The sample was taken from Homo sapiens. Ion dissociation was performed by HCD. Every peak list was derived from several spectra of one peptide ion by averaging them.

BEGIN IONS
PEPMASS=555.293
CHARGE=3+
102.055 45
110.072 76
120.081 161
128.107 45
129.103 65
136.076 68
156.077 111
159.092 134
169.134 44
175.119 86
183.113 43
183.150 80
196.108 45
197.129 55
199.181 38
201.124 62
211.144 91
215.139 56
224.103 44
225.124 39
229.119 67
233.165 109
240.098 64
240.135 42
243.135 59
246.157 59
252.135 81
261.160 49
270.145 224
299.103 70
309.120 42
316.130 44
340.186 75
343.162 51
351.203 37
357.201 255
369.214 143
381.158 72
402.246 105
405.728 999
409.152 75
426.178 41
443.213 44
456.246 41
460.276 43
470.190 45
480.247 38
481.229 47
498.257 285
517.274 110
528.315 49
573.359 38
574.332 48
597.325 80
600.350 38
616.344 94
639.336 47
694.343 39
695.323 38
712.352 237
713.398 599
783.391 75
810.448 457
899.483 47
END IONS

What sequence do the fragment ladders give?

The 3+ precursor ion, m/z 555.293, has neutral mass 1662.857 Da.

y ions in order from the C-terminus, measured from water plus a proton (19.018):
y1 175.119: +156.101 = R
y3 402.246: +227.127 = a gap that fits A + R, or L/I + N, or Q + V (order open)
y4 517.274: +115.028 = D
y5 616.344: +99.070 = V
y6 713.398: +97.054 = P
y7 810.448: +97.050 = P
How far from the last y ion to MH+? 853.42 = a gap of unknown composition

From a start of one proton (1.007), the b ions read from the N-terminal end:
b 270.145: +269.138 = a gap of unknown composition
b 369.214: +99.069 = V
b 498.257: +129.043 = E
b 597.325: +99.068 = V
b 712.352: +115.027 = D
b 783.391: +71.039 = A

The complement of y 810.448 lies 71.03 from b 783.391: A

These singly charged ions give only part of the sequence: [gap 269.138]VEVDAAPPVD[gap 227.127]R.

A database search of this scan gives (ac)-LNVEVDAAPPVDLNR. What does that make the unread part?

269.138 = (ac)-LN (calculated 269.138)
227.127 = LN (calculated 227.127)
Whole peptide: calculated 1662.858 Da, measured 1662.857.

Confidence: firm
Interpreted peaks: 102.055 is imm(E), 128.107 is a1, 169.134 is int PV-28, 175.119 is y1, 197.129 is int PV, 201.124 is int VE-28, 229.119 is int VE, 240.135 is int AAP, 252.135 is b2-18, 270.145 is b2, 343.162 is int NVE, 351.203 is b3-18, 357.201 is y6^2, 369.214 is b3, 402.246 is y3, 405.728 is y7^2, 443.213 is int VEVD, 480.247 is b4-18, 481.229 is b4-17, 498.257 is b4, 517.274 is y4, 597.325 is b5, 616.344 is y5, 694.343 is b6-18, 695.323 is b6-17, 712.352 is b6, 713.398 is y6, 783.391 is b7, 810.448 is y7